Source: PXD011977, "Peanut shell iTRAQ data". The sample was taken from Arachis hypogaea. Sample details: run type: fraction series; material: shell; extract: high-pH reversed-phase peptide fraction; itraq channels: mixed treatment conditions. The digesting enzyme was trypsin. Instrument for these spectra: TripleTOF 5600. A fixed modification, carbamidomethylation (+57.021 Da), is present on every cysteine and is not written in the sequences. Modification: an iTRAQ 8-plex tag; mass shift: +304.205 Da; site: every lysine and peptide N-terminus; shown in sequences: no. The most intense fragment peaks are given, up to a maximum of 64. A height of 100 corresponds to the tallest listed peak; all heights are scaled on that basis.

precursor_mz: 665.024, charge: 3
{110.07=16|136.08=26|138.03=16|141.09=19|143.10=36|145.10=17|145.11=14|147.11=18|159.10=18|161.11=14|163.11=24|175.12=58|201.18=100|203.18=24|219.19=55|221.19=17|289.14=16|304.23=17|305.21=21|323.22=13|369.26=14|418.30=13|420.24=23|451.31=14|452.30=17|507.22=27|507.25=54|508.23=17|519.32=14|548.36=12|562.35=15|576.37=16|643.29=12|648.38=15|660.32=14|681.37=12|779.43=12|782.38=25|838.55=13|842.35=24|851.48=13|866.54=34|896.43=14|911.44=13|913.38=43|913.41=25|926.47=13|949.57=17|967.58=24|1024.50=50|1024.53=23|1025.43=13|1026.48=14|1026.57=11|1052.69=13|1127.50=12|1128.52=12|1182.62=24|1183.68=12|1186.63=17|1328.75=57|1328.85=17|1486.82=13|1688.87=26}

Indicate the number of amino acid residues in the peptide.
Number of residues: 12.

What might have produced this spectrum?
KETLAYGDSNMR
How sure: near certain

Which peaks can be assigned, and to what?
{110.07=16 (unknown)|136.08=26 (imm Y)|138.03=16 (unknown)|141.09=19 (unknown)|143.10=36 (unknown)|145.10=17 (unknown)|145.11=14 (unknown)|147.11=18 (unknown)|159.10=18 (unknown)|161.11=14 (unknown)|163.11=24 (unknown)|175.12=58 (y1)|201.18=100 (unknown)|203.18=24 (unknown)|219.19=55 (unknown)|221.19=17 (unknown)|289.14=16 (y2-NH3)|304.23=17 (unknown)|305.21=21 (unknown)|323.22=13 (unknown)|369.26=14 (b1(2+))|418.30=13 (unknown)|420.24=23 (unknown)|451.31=14 (unknown)|452.30=17 (unknown)|507.22=27 (y4)|507.25=54 (unknown)|508.23=17 (unknown)|519.32=14 (unknown)|548.36=12 (unknown)|562.35=15 (unknown)|576.37=16 (b5(2+))|643.29=12 (unknown)|648.38=15 (unknown)|660.32=14 (unknown)|681.37=12 (unknown)|779.43=12 (unknown)|782.38=25 (unknown)|838.55=13 (a2)|842.35=24 (y7)|851.48=13 (unknown)|866.54=34 (b2)|896.43=14 (unknown)|911.44=13 (unknown)|913.38=43 (y8)|913.41=25 (unknown)|926.47=13 (unknown)|949.57=17 (b3-H2O)|967.58=24 (b3)|1024.50=50 (unknown)|1024.53=23 (unknown)|1025.43=13 (unknown)|1026.48=14 (y9)|1026.57=11 (unknown)|1052.69=13 (unknown)|1127.50=12 (y10)|1128.52=12 (unknown)|1182.62=24 (unknown)|1183.68=12 (unknown)|1186.63=17 (unknown)|1328.75=57 (unknown)|1328.85=17 (unknown)|1486.82=13 (b8)|1688.87=26 (unknown)}

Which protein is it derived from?
glutamate--tRNA ligase (Ahy_A09g045063, A0A445BLF5), residues 1258 to 1269 (not unique: other genes encoding it, 1).